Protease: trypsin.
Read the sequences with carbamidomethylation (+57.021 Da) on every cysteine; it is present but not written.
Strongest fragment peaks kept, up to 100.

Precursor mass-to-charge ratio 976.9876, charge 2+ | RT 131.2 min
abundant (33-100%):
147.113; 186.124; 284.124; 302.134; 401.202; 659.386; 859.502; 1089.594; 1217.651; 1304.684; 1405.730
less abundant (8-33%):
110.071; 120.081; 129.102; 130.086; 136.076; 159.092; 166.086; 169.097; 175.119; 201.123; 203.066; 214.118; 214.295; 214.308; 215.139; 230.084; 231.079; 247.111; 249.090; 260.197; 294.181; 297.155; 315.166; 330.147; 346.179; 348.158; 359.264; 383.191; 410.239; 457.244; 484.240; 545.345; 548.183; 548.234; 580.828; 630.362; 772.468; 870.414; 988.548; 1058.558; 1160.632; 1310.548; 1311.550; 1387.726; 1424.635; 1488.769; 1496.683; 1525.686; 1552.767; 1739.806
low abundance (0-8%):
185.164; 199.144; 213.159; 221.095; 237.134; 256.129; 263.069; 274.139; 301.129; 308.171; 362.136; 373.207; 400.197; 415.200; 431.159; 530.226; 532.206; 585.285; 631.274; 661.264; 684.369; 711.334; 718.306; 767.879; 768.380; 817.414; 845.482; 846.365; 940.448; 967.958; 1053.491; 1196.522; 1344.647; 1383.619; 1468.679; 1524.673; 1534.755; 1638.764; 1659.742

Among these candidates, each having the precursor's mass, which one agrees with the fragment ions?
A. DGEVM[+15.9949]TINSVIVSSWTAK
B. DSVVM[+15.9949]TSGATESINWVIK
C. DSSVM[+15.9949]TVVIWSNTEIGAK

DSVVM[+15.9949]TSGATESINWVIK, listed as B. Series b and y, matched ions: 1 for A, 18 for B and 3 for C.

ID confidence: 99%
Peak identities: b3-H2O = 284.124 | b3 = 302.134 | y11 = 1217.651 | y12 = 1304.684 | y13 = 1405.730 | y1 = 147.113 | b4 = 401.202 | y9 = 1089.594 | y5 = 659.386 | y7 = 859.502 | y2 = 260.197 | y1-H2O = 129.102 | int(VM[+15.9949]) = 247.111 | y4 = 545.345 | int(SIN-H2O) = 297.155 | y8 = 988.548 | y10 = 1160.632 | y3 = 359.264 | y14 = 1552.767 | int(M[+15.9949]T) = 249.090 | b5 = 548.234 | y14-CH4SO = 1488.769 | int(SIN) = 315.166 | y1-NH3 = 130.086 | int(VM[+15.9949]T) = 348.158 | imm(W) = 159.092 | int(SI) = 201.123 | b2 = 203.066 | int(M[+15.9949]T-H2O) = 231.079 | y13-H2O = 1387.726 | b5-CH4SO = 484.240 | y6 = 772.468 | int(VVM[+15.9949]) = 346.179 | int(VM[+15.9949]T-H2O) = 330.147 | b4-H2O = 383.191 | b6-H2O = 631.274 | y14-NH3++ = 768.380 | int(NW) = 301.129 | b7-H2O = 718.306 | y15-H2O++ = 817.414 | int(VI-CO) = 185.164 | y14-H2O++ = 767.879 | b9-H2O = 846.365 | a3 = 274.139 | b5-H2O = 530.226 | b6-CH4SO = 585.285 | int(VV) = 199.144 | int(M[+15.9949]T-CO) = 221.095 | a4 = 373.207 | int(NWV) = 400.197 | y14-H2O = 1534.755 | int(VI) = 213.159